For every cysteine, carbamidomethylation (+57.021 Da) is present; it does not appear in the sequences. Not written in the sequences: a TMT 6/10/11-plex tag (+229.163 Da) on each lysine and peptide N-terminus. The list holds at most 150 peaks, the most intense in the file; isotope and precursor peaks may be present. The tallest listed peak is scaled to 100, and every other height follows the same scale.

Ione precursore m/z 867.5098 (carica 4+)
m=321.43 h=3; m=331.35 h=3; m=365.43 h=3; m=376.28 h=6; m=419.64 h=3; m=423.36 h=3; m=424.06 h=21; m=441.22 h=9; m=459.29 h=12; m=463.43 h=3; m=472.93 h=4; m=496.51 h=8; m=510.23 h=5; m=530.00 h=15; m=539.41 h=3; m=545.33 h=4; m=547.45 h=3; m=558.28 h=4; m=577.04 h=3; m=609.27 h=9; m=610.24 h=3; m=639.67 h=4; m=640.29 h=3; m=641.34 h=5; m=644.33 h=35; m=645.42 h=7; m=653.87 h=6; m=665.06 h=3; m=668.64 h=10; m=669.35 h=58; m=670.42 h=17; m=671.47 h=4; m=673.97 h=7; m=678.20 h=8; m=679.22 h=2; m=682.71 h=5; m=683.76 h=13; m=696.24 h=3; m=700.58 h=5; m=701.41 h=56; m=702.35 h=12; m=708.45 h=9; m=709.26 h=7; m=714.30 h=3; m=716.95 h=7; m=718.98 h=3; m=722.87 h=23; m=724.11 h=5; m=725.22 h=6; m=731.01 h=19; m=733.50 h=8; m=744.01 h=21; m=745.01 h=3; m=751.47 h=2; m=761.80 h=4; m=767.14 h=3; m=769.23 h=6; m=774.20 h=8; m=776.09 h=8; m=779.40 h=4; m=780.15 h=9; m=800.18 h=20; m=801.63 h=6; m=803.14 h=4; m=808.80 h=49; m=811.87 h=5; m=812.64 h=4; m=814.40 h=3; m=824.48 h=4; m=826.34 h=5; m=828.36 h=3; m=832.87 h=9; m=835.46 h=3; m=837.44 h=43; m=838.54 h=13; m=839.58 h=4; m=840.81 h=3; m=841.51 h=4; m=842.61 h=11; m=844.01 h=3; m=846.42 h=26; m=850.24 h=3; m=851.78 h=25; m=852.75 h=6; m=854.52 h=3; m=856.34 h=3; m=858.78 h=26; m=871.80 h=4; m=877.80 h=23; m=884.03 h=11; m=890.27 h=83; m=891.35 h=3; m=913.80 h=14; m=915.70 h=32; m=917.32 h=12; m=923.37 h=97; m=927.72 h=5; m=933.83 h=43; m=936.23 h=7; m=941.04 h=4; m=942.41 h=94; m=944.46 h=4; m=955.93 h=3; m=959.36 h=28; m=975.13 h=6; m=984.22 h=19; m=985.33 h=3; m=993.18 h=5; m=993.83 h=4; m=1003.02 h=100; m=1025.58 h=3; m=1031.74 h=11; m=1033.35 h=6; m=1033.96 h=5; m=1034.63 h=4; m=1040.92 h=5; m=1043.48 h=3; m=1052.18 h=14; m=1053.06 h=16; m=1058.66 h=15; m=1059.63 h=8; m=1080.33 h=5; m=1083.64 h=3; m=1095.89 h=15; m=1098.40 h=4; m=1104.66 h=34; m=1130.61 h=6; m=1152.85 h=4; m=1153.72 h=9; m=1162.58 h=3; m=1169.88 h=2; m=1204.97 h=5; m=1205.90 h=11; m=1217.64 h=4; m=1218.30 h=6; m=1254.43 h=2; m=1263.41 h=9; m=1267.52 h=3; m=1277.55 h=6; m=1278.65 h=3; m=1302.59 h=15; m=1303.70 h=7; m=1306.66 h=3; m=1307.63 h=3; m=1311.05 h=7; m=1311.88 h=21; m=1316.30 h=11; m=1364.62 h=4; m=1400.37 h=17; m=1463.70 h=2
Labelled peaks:
y(12)++ 1003.02
b(4) 669.35
y(8)++ 808.80
b(6) 837.44
y(20)+++ 933.83
y(10)++ 915.70
y(11)++ 959.36
y(3) 846.42
y(18)+++ 877.80
y(3)++ 424.06
y(7)++ 744.01
y(14)+++ 731.01
b(4) isotope 670.42
y(14)++ 1095.89
y(5)++ 530.00
y(5) 1058.66
y(13)++ 1052.18
b(6) isotope 838.54
b(2) 459.29
y(6)++ 708.45
b(2)-H2O 441.22
y(5) isotope 1059.63
b(13)++ 776.09
y(2) 733.50
y(1) 376.28
b(11) 1364.62
b(9) 1162.58
b(12) 1463.70
Ranked matches: {"TQPIPAPVEDSVSSTIEAKPDLKK": "99%"}
Modified residues: only the fixed ones
Matched intensity: 36%
Backbone bonds with an ion: 16 of 23
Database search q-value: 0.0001
Species: Mus musculus
Order taken from the database: T1-Q2, P3-I4, P5-A6, P7-E9, T15-I16, P20-D21

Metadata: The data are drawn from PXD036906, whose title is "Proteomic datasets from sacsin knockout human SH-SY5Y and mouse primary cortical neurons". The origin of the sample is Mus musculus. Protease: trypsin. Fragmentation | CID. Expect fragment mass errors of up to 0.5 m/z.